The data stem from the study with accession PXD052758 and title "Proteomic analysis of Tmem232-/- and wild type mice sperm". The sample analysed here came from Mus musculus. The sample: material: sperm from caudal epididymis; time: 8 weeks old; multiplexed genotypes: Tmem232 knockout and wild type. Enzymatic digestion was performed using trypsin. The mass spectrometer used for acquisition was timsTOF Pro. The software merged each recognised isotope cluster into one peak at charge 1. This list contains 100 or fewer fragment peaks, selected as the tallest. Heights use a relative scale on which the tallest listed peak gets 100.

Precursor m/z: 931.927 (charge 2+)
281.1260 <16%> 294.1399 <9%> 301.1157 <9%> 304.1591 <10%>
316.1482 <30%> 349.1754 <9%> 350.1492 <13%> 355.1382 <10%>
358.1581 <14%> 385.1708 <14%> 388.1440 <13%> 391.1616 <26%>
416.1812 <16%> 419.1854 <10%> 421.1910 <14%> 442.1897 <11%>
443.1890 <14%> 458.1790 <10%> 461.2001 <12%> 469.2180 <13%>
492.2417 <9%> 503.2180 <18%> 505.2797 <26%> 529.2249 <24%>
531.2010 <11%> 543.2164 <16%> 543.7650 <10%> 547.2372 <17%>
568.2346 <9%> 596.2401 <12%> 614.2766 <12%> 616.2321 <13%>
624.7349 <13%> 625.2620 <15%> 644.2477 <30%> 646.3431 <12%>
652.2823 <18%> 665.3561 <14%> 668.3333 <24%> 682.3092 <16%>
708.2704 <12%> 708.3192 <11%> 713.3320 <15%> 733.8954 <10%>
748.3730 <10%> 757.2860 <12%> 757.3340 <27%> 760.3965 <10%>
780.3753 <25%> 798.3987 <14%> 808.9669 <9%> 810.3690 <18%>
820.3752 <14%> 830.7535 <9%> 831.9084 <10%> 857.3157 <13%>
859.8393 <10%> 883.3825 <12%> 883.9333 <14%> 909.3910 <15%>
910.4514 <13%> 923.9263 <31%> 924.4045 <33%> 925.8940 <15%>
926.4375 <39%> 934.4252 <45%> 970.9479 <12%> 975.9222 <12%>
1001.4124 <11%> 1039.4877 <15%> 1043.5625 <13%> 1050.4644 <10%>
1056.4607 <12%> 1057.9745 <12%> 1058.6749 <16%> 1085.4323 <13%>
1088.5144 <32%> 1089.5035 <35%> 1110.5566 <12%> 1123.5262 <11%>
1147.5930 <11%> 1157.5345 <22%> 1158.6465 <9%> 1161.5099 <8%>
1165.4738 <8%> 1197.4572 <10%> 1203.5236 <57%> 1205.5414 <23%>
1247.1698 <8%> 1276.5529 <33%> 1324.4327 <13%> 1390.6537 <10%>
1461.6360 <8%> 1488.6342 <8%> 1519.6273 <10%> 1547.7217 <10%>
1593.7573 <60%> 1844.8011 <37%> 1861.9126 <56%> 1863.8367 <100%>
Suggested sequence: IDSSGSIDYQEYNIMK (good, 90%)
Formula: C80H123N19O30S
Monoisotopic mass: 1861.8404 Da
Cleavages seen: 6 of 15
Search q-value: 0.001
Measured neutral mass: 1861.839 Da
Peptide ends: one end was not made by the enzyme
Stretches of unproven order: I1-S3, S4-S6, Y9-E11, N13-K16
Fragment assignments:
y9 1203.5236
y8 1088.5144
b3 316.1482
b8-H2O 757.3340
y4 505.2797
y5 668.3333
b6-H2O 529.2249
b6 547.2372
b4-H2O 385.1708
b5-H2O 442.1897
y13 1547.7217